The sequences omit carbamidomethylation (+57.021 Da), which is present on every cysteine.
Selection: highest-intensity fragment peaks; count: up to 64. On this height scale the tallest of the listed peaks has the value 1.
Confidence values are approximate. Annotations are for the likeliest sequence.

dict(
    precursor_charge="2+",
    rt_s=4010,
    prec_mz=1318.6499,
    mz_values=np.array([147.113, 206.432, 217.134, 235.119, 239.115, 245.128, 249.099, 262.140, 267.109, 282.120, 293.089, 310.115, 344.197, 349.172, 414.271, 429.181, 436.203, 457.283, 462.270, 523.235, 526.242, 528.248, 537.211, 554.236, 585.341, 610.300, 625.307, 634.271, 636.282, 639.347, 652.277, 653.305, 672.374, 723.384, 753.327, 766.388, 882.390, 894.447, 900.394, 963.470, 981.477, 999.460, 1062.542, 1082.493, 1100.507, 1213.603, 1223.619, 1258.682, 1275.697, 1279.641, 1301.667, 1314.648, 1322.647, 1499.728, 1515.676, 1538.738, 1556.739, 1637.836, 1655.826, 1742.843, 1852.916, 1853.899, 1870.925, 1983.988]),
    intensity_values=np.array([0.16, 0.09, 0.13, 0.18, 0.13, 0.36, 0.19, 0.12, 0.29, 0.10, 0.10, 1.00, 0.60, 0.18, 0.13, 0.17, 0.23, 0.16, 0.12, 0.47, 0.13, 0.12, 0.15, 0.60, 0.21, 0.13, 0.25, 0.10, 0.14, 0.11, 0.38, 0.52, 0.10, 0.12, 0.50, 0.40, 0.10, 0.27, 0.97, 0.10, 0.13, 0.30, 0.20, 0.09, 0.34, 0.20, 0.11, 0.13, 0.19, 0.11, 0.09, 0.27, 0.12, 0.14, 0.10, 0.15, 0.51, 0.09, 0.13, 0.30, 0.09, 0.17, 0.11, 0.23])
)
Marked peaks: 147.113 (y1); 262.140 (y2); 349.172 (y3); 436.203 (y4); 523.235 (y5); 652.277 (y6); 753.327 (y7); 900.394 (y8); 999.460 (y9); 1100.507 (y10); 1213.603 (y11); 1314.648 (y12); 1499.728 (y14); 1556.739 (y15); 1655.826 (y16); 1742.843 (y17); 1870.925 (y18); 1983.988 (y19); 310.115 (b2); 554.236 (b4); 653.305 (b5); 766.388 (b6); 894.447 (b7); 981.477 (b8); 1322.647 (b12); 1637.836 (b15); 634.271 (y6-18); 882.390 (y8-18); 1082.493 (y10-18); 1538.738 (y15-18); 1852.916 (y18-18); 1853.899 (y18-17); 1223.619 (y23-18^2); 963.470 (b8-18); 1062.542 (b9-18); 282.120 (a2); 526.242 (a4); 625.307 (a5); 217.134 (internal PF-28); 235.119 (internal HP); 245.128 (internal PF); 344.197 (internal PFV); 457.283 (internal PFVL); 585.341 (internal PFVLQ); 672.374 (internal PFVLQS)
Best hit: (carb)-EHPFVLQSVGGQTLTVFTESSSDK
Probability correct: 99%
Modified residues: carbamylation on the N-terminus; Formula: C115H178N30O41; Calculated mass: 2635.2766 Da; Error: +3.3 ppm; Bonds covered: 20 of 23; From protein: General transcription factor IIF subunit 2 (GTF2F2, P13984); Position in protein: 80-103

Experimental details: Species of origin: Homo sapiens. Sample details: clinical group: histologically normal; time: adult; material: CD4+ T cells; extract: basic reversed-phase peptide fractionation; method: basic reversed-phase fractionation, LTQ Orbitrap Elite; fraction: 16. The protease here was trypsin. Ion dissociation was performed by HCD.